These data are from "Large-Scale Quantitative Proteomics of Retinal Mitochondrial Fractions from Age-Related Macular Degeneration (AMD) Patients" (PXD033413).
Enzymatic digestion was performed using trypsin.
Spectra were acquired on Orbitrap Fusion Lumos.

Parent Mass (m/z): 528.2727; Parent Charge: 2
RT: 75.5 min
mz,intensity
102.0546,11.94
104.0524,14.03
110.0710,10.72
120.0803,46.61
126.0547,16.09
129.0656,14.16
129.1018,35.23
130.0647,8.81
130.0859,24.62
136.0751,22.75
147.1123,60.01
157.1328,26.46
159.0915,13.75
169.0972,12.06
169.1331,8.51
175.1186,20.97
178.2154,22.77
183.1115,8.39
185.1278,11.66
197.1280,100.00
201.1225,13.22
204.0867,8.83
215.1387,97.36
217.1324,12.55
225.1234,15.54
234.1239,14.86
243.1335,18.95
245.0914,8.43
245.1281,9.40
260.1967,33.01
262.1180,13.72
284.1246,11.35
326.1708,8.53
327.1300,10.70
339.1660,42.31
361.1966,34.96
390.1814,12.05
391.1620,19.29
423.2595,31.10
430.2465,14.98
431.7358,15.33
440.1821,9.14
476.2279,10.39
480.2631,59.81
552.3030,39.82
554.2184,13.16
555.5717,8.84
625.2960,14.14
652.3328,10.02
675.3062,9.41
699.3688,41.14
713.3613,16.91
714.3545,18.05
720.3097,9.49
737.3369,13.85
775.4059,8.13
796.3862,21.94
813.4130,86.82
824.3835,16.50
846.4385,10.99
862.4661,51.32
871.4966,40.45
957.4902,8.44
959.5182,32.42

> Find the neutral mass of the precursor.
Evaluating 2 × (m/z − 1.00728) gives 1054.531 Da.

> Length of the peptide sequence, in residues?
It contains 8 residues.

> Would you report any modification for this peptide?
None.

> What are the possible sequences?
EINFEYLK
Confidence: high, 99%

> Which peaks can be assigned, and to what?
| m/z | ion |
|---|---|
| 102.05 | a1 |
| 120.08 | imm F |
| 129.10 | y1-18 |
| 130.09 | y1-17 |
| 136.08 | imm Y |
| 147.11 | y1 |
| 215.14 | a2 |
| 225.12 | b2-18 |
| 243.13 | b2 |
| 260.20 | y2 |
| 339.17 | b3-18 |
| 391.16 | internal-NFE |
| 423.26 | y3 |
| 440.18 | internal-FEY |
| 552.30 | y4 |
| 699.37 | y5 |
| 796.39 | y6-17 |
| 813.41 | y6 |